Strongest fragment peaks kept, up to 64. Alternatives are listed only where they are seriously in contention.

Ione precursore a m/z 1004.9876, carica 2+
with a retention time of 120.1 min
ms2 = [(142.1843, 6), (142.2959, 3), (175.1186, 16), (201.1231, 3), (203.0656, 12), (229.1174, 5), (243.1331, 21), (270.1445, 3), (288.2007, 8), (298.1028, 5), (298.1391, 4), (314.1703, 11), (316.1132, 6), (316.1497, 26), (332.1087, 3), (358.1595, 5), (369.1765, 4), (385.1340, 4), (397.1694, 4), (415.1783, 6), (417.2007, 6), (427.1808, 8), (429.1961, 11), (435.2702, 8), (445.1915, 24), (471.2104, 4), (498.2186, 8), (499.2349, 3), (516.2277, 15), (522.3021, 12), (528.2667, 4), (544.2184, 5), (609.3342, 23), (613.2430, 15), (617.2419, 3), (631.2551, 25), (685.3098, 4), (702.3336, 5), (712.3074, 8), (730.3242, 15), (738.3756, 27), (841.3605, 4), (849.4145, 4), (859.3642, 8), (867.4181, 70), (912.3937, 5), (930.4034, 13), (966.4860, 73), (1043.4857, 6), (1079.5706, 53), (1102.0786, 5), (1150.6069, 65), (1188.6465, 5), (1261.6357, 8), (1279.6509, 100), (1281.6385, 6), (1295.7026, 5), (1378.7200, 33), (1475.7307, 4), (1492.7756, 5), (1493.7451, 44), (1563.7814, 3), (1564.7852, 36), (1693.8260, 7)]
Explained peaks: {"y1": 175.1186, "y2": 288.2007, "y3": 435.2702, "y4": 522.3021, "y5": 609.3342, "y6": 738.3756, "y7": 867.4181, "y8": 966.4860, "y9": 1079.5706, "y10": 1150.6069, "y11": 1279.6509, "y12": 1378.7200, "y13": 1493.7451, "y14": 1564.7852, "y15": 1693.8260, "b2": 203.0656, "b3": 316.1497, "b4": 445.1915, "b5": 516.2277, "b6": 631.2551, "b7": 730.3242, "b8": 859.3642, "b9": 930.4034, "b10": 1043.4857, "y7-H2O": 849.4145, "y11-H2O": 1261.6357, "y13-H2O": 1475.7307, "b3-H2O": 298.1391, "b4-H2O": 427.1808, "b5-H2O": 498.2186, "b6-H2O": 613.2430, "b7-H2O": 712.3074, "b8-H2O": 841.3605, "b9-H2O": 912.3937, "a7": 702.3336, "int DL-CO": 201.1231, "int DL": 229.1174, "int LE": 243.1331, "int EAN(deam)-H2O": 298.1028, "int LEA": 314.1703, "int EAN(deam)": 316.1132, "int DLE": 358.1595, "int EAN(deam)V": 415.1783, "int DLEA": 429.1961}
Peptide: SDLEAN(deam)VEALVEESSFLR (secure)
Molecular formula: C86H137N21O34
Monoisotopic mass: 2007.9637 Da
Intensity explained: 91%
Cleavages seen: 16 of 17
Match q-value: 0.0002
Organism: Homo sapiens
Observed mass: 2007.961 Da
Residues the ladder does not order: S1-D2

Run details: Sample origin: Homo sapiens. The digestion used trypsin. The measurements used Q Exactive as the mass spectrometer and HCD for fragmentation.